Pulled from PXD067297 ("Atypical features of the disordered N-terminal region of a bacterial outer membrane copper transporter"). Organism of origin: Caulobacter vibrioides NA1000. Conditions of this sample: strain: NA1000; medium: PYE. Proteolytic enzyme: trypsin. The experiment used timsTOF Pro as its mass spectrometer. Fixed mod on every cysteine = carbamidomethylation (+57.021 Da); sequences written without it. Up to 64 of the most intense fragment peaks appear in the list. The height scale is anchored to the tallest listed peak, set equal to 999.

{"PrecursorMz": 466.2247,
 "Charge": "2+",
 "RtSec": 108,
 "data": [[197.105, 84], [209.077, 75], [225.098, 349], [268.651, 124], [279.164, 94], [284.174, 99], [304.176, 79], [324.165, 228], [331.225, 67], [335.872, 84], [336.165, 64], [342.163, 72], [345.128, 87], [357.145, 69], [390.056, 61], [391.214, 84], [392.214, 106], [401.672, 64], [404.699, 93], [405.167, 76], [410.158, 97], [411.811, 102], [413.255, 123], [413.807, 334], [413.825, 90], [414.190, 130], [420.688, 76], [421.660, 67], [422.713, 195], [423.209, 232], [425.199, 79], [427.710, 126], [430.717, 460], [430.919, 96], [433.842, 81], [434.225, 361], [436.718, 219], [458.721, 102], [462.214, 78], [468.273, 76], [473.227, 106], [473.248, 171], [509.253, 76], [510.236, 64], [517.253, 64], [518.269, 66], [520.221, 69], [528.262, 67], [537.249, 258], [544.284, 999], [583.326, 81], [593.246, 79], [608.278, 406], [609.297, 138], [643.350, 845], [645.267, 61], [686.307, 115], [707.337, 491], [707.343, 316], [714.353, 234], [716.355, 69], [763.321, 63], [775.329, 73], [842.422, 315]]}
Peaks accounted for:
197.105	a2
225.098	b2
324.165	b3
414.190	y7-NH3^2+
422.713	y7^2+
423.209	y3
434.225	precursor-CH4SO^2+
473.248	y4-CH4SO
509.253	b5
520.221	y4-NH3
537.249	y4
544.284	y5-CH4SO
608.278	y5
643.350	y6-CH4SO
707.343	y6
Peptide call: SHVANTM[Oxidation]R, 0.99
PTMs: oxidation on M7; Chemical formula: C36H62N14O13S; Error: +0.7 ppm; Share of listed intensity explained: 45%; Bonds covered: 5 of 7; Protein's organism: Caulobacter vibrioides; Order not fixed by the main ion series: T6-R8